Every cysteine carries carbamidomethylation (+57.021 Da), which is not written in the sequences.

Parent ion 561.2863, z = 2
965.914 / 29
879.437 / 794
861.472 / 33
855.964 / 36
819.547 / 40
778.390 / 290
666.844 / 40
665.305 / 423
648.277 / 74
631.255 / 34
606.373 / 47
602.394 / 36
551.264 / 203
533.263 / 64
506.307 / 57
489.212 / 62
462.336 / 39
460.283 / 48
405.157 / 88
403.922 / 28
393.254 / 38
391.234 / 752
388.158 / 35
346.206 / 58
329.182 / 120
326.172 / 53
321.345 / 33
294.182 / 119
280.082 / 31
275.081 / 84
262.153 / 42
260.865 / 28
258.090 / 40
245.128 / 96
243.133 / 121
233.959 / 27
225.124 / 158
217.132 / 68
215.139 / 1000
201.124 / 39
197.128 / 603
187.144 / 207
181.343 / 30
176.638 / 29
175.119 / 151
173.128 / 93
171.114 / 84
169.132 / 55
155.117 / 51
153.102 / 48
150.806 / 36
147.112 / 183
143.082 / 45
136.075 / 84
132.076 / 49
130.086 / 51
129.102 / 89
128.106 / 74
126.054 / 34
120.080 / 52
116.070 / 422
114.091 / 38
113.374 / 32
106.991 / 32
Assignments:
- 215.14: a2
- 879.44: y7
- 391.23: y3
- 665.31: y5
- 116.07: a1
- 778.39: y6
- 551.26: y4
- 147.11: y1
- 225.12: b2-H2O
- 243.13: b2
- 329.18: internal TIN
- 294.18: y2
- 245.13: internal PF
- 173.13: internal VT-CO
- 129.10: y1-H2O
- 405.16: internal CPF
- 275.08: internal NC
- 648.28: y5-NH3
- 217.13: internal PF-CO
- 489.21: internal TINC
- 326.17: b3-H2O
- 120.08: imm(F)
- 130.09: y1-NH3
- 258.09: internal CP
- 201.12: internal VT
Putative peptide: [Acetyl]-TVTINCPFK (high)
Matched intensity: 69% | Backbone bonds with an ion: 7 of 8 | Taxon: Homo sapiens | Observed mass: 1120.558 Da | Order not fixed by the main ion series: T1-V2

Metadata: The analysed material came from Homo sapiens. Protein digestion was performed with trypsin. Spectra were acquired by HCD fragmentation.